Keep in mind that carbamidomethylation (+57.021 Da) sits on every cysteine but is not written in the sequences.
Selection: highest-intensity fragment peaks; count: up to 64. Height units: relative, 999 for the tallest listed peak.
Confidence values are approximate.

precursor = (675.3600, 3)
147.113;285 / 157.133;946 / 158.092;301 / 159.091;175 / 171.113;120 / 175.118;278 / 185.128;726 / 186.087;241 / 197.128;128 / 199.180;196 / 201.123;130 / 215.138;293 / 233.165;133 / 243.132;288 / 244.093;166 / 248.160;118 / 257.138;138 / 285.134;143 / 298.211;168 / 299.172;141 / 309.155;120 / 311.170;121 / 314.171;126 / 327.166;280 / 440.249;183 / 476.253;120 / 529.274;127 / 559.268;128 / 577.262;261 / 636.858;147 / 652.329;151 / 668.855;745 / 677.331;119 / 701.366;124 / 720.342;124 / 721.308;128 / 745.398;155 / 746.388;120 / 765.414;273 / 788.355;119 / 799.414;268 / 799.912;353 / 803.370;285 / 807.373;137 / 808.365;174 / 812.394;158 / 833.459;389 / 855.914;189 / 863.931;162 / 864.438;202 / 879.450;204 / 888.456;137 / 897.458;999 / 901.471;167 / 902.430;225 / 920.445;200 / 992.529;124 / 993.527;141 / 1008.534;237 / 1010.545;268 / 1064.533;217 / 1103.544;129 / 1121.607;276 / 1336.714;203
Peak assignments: y1 = 147.113, y4 = 559.268, y7 = 897.458, y8 = 1010.545, y11 = 1336.714, y11 2+ = 668.855, y14 2+ = 799.414, y15 2+ = 863.931, b2 = 185.128, b3 = 298.211, y7-CH4SO = 833.459, y8-NH3 = 993.527, y11-CH4SO 2+ = 636.858, a2 = 157.133, internal EGG = 244.093, internal PTQ-H2O = 309.155, internal PTQ = 327.166, internal PTQL = 440.249, y14 2+ iso1 = 799.912, y15 2+ iso1 = 864.438
Likeliest peptide: AIIEGGFPTQLPLQHM[Oxidation]QK (90%)
Bonds covered: 8 of 17
Protein's organism: Nasonia vitripennis
Measured neutral mass: 2023.058 Da
Residues the ladder does not order: A1-I2, G5-F7, P8-Q10, P12-Q14, H15-Q17

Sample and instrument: Derived from Nasonia vitripennis. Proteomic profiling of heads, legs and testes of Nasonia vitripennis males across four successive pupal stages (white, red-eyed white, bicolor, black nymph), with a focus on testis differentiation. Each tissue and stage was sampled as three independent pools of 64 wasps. Enzyme: trypsin. Instrument of acquisition: Q Exactive HF.